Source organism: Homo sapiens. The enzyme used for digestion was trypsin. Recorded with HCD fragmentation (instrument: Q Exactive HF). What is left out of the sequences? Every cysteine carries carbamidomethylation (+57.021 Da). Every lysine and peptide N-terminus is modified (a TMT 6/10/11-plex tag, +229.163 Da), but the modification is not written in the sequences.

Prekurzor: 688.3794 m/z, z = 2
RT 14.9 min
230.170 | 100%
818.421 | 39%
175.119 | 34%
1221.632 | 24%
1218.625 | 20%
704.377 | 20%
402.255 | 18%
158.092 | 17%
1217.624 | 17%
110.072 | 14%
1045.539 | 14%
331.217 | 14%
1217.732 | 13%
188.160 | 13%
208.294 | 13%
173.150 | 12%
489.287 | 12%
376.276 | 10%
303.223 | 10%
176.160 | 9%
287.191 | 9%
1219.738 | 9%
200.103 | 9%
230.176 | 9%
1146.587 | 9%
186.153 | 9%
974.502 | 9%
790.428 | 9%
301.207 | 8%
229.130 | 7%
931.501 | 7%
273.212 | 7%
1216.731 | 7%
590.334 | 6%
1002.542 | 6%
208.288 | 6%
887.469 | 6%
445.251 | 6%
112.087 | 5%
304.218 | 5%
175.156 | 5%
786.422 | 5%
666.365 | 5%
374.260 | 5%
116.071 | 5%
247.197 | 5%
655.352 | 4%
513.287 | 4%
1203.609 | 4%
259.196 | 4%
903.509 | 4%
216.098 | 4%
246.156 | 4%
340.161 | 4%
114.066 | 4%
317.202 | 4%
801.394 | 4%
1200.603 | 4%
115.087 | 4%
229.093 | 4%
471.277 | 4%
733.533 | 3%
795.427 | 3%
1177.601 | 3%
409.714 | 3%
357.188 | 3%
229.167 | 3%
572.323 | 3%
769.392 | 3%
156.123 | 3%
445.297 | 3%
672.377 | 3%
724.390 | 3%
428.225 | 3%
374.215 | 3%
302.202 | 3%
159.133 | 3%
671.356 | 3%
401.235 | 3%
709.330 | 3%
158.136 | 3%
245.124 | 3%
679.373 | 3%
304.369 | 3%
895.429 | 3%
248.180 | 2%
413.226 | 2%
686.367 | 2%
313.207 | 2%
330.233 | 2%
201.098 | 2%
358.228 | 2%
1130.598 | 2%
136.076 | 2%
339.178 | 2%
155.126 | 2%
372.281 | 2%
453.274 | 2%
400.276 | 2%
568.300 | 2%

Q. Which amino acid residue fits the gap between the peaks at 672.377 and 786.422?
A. The peaks are 114.045 apart, matching asparagine (N) with residue mass 114.043.

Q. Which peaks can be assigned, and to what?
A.
y1	175.119
y2	246.156
y3	374.215
y4	445.251
y6	672.377
y7	786.422
y8	887.469
y9	974.502
y10	1045.539
b1	331.217
b2	402.255
b3	489.287
b4	590.334
b5	704.377
b6	818.421
b7	931.501
b8	1002.542
b9	1130.598
y1-NH3	158.092
y2-NH3	229.130
y3-NH3	357.188
y4-NH3	428.225
y6-NH3	655.352
y7-NH3	769.392
b3-H2O	471.277
b4-H2O	572.323
b5-H2O	686.367
b6-NH3	801.394
a1	303.223
a2	374.260
a6	790.428
a7	903.509
parent-H2O(2+)	679.373
imm. R-NH3	112.087
tag ion	230.170

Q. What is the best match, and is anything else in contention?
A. TASTNNIAQAR
Reliability: 0.99